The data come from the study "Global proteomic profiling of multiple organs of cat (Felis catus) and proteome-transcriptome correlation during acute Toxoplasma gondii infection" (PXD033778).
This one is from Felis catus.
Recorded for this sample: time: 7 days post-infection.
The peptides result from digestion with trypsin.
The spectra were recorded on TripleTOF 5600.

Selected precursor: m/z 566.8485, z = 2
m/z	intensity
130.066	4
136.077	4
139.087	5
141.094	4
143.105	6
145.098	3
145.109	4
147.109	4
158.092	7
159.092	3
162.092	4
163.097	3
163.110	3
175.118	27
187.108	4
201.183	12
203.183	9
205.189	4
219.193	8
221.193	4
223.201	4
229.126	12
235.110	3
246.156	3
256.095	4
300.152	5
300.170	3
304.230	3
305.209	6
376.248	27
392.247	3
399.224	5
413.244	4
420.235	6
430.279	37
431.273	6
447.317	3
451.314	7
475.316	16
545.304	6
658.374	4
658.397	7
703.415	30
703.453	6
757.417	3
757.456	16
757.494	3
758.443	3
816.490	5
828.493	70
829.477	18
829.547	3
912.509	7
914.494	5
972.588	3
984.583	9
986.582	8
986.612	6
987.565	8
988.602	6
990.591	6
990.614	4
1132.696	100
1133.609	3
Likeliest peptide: [iTRAQ8plex]-AVLDLAAR
Estimated confidence: 99%
PTMs: an iTRAQ 8-plex tag on the N-terminus; Molecular formula: C43[13C]7H89N14[15N]O14; Error: -8.3 ppm; Explained intensity: 49%; Bonds covered: 6 of 7; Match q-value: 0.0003; Protein match: Nidogen 2 (NID2, A0ABI7WFQ2); Protein positions: 197-204; Order taken from the database: L5-A6
Fragment matches:
130.066	4	none
136.077	4	none
139.087	5	none
141.094	4	none
143.105	6	none
145.098	3	none
145.109	4	none
147.109	4	none
158.092	7	y1-NH3
159.092	3	none
162.092	4	none
163.097	3	none
163.110	3	none
175.118	27	y1
187.108	4	none
201.183	12	none
203.183	9	none
205.189	4	none
219.193	8	none
221.193	4	none
223.201	4	none
229.126	12	y2-NH3
235.110	3	none
246.156	3	y2
256.095	4	none
300.152	5	int(DLA)
300.170	3	y3-NH3
304.230	3	none
305.209	6	none
376.248	27	b1
392.247	3	none
399.224	5	none
413.244	4	y4-NH3
420.235	6	none
430.279	37	y4
431.273	6	none
447.317	3	a2
451.314	7	none
475.316	16	b2
545.304	6	y5
658.374	4	none
658.397	7	y6
703.415	30	b4
703.453	6	none
757.417	3	none
757.456	16	y7
757.494	3	none
758.443	3	none
816.490	5	none
828.493	70	none
829.477	18	none
829.547	3	none
912.509	7	none
914.494	5	none
972.588	3	none
984.583	9	none
986.582	8	none
986.612	6	none
987.565	8	none
988.602	6	none
990.591	6	none
990.614	4	none
1132.696	100	precursor
1133.609	3	none